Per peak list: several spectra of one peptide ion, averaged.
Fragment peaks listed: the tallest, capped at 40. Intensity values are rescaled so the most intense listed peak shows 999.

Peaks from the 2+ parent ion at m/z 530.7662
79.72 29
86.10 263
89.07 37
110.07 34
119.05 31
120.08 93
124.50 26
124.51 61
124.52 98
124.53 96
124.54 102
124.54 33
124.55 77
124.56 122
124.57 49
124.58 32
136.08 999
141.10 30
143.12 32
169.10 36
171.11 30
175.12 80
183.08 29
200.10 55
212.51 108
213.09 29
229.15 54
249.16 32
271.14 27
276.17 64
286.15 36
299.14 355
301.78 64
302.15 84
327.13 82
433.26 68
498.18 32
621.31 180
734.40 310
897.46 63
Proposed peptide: YYIYRPW (99%)
Modified residues: none
Monoisotopic mass: 1059.5178 Da
Matched intensity: 59%
From protein: Putative beta-xylosidase (yagH, P77713)
Position in protein: 139-145
Protein's organism: Escherichia coli
Order not fixed by the main ion series: Y4-R5, P6-W7
Annotation:
y2 302.15
y4 621.31
y5 734.40
y6 897.46
b2 327.13
a2 299.14
IYR internal 433.26
L/I immonium 86.10
Y immonium 136.08

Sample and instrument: Species of origin: Escherichia coli. MS2 fragmentation method: HCD.